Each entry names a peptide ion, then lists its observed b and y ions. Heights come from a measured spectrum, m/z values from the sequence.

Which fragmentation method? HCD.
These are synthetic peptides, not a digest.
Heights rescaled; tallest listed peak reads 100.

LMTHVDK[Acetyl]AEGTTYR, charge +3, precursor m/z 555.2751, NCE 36
peak(597.299, 100) = y5
peak(726.342, 55) = y6
peak(338.182, 27) = y2
peak(797.379, 26) = y7
peak(439.230, 22) = y3
peak(697.334, 22) = b6
peak(867.439, 22) = b7
peak(175.119, 20) = y1
peak(540.278, 19) = y4
peak(582.307, 19) = b5
peak(1082.511, 17) = y9
peak(483.238, 14) = b4
peak(1181.580, 12) = y10
peak(938.476, 9) = b8
peak(659.823, 8) = y11++
peak(967.484, 8) = y8
peak(434.223, 7) = b7++
peak(710.347, 5) = y12++
peak(245.132, 4) = b2
peak(484.246, 2) = y8++

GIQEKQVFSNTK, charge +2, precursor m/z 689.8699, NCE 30
peak(596.304, 100) = y5
peak(604.817, 51) = y10++
peak(823.431, 36) = y7
peak(951.526, 35) = y8
peak(299.171, 33) = b3
peak(1080.568, 33) = y9
peak(147.113, 32) = y1
peak(449.235, 28) = y4
peak(695.372, 23) = y6
peak(783.436, 23) = b7
peak(171.113, 22) = b2
peak(362.203, 19) = y3
peak(248.160, 18) = y2
peak(1208.627, 15) = y10
peak(428.214, 14) = b4
peak(930.504, 13) = b8
peak(684.367, 11) = b6
peak(556.309, 8) = b5

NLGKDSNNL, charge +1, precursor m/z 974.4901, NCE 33
peak(747.363, 100) = y7
peak(528.278, 98) = b5
peak(228.134, 91) = b2
peak(690.342, 47) = y6
peak(615.310, 44) = b6
peak(729.353, 38) = b7
peak(843.396, 36) = b8
peak(285.156, 25) = b3
peak(860.447, 20) = y8

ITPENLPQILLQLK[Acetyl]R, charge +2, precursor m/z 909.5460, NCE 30
peak(1150.731, 100) = y9
peak(802.480, 37) = y13++
peak(812.535, 12) = y6
peak(699.451, 8) = y5
peak(586.367, 7) = y4
peak(575.869, 6) = y9++
peak(668.361, 6) = b6
peak(1263.815, 6) = y10
peak(1377.858, 6) = y11
peak(555.277, 5) = b5
peak(925.619, 5) = y7
peak(175.119, 4) = y1
peak(458.309, 4) = y3
peak(1603.953, 4) = y13
peak(215.139, 3) = b2
peak(345.224, 3) = y2
peak(853.004, 3) = y14++
peak(1053.678, 3) = y8
peak(632.411, 1) = y10++
peak(1006.557, 1) = b9
peak(1506.900, 1) = y12

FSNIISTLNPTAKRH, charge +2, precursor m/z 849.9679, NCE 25
peak(1124.617, 100) = y10
peak(462.235, 71) = b4
peak(1237.701, 71) = y11
peak(709.410, 57) = y6
peak(823.453, 57) = y7
peak(349.151, 43) = b3
peak(732.918, 29) = y13++
peak(772.433, 29) = b14++
peak(936.537, 29) = y8
peak(1037.585, 29) = y9
peak(156.077, 14) = y1
peak(575.319, 14) = b5

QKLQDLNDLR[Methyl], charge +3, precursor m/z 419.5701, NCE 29
peak(531.289, 100) = y4
peak(302.219, 56) = y2
peak(417.246, 47) = y3
peak(189.135, 21) = y1
peak(644.373, 15) = y5
peak(759.400, 14) = y6
peak(613.330, 13) = b5
peak(370.245, 8) = b3
peak(887.458, 6) = y7
peak(307.169, 4) = b5++
peak(564.822, 3) = y9++
peak(1000.542, 3) = y8
peak(257.161, 1) = b2
peak(498.303, 1) = b4

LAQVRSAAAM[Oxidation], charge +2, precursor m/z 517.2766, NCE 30
peak(166.053, 100) = y1
peak(868.500, 73) = b9
peak(237.090, 55) = y2
peak(797.463, 52) = b8
peak(849.425, 44) = y8
peak(721.366, 31) = y7
peak(185.128, 25) = b2
peak(920.462, 23) = y9
peak(622.298, 21) = y6
peak(726.426, 20) = b7
peak(313.187, 16) = b3
peak(308.127, 12) = y3
peak(425.216, 10) = y8++
peak(568.357, 7) = b5
peak(460.735, 6) = y9++
peak(399.235, 4) = b8++
peak(466.197, 3) = y5
peak(363.716, 2) = b7++
peak(412.255, 2) = b4
peak(434.754, 2) = b9++
peak(655.389, 2) = b6
peak(379.165, 1) = y4

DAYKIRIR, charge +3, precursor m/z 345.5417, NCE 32
peak(424.777, 100) = y6++
peak(343.245, 49) = y5++
peak(460.295, 26) = y7++
peak(175.119, 18) = y1
peak(279.198, 13) = y4++
peak(288.203, 6) = y2
peak(557.388, 6) = y4
peak(187.071, 4) = b2
peak(444.304, 3) = y3
peak(685.483, 3) = y5
peak(222.656, 2) = y3++

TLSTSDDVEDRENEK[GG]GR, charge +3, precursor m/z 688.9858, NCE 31
peak(925.909, 100) = y15++
peak(831.869, 17) = y13++
peak(882.393, 17) = y14++
peak(215.139, 10) = b2
peak(673.326, 6) = y10++
peak(730.840, 6) = y11++
peak(788.353, 6) = y12++
peak(917.409, 6) = b15++
peak(501.757, 4) = y7++
peak(559.271, 2) = y8++
peak(623.792, 2) = y9++
peak(302.171, 1) = b3
peak(982.451, 1) = y16++

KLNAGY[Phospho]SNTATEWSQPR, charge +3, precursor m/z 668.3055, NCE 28
peak(673.342, 100) = y5
peak(903.432, 89) = y7
peak(487.262, 62) = y4
peak(272.172, 49) = y2
peak(515.224, 47) = b9++
peak(802.384, 47) = y6
peak(928.392, 22) = b8
peak(400.230, 19) = y3
peak(727.317, 17) = b6
peak(974.469, 17) = y8
peak(1100.477, 16) = b10
peak(1029.440, 12) = b9
peak(1330.568, 11) = b12
peak(601.266, 10) = b11++
peak(814.349, 9) = b7
peak(427.266, 5) = b4
peak(175.119, 4) = y1
peak(337.174, 4) = y5++
peak(356.229, 4) = b3
peak(484.288, 4) = b5
peak(242.186, 3) = b2
peak(550.742, 3) = b10++
peak(758.827, 3) = b13++
peak(364.162, 2) = b6++
peak(1075.517, 2) = y9
peak(1201.525, 2) = b11
peak(452.220, 1) = y7++

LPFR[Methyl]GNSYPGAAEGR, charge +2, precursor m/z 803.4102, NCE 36
peak(1078.491, 100) = y11
peak(232.140, 84) = y2
peak(657.331, 74) = y7
peak(949.489, 48) = b8
peak(1374.680, 28) = b13
peak(175.119, 26) = y1
peak(1174.600, 21) = b11
peak(820.395, 20) = y8
peak(907.427, 18) = y9
peak(1021.470, 15) = y10
peak(211.144, 9) = b2
peak(432.220, 7) = y4
peak(528.329, 6) = b4
peak(552.285, 6) = b10++
peak(361.183, 5) = y3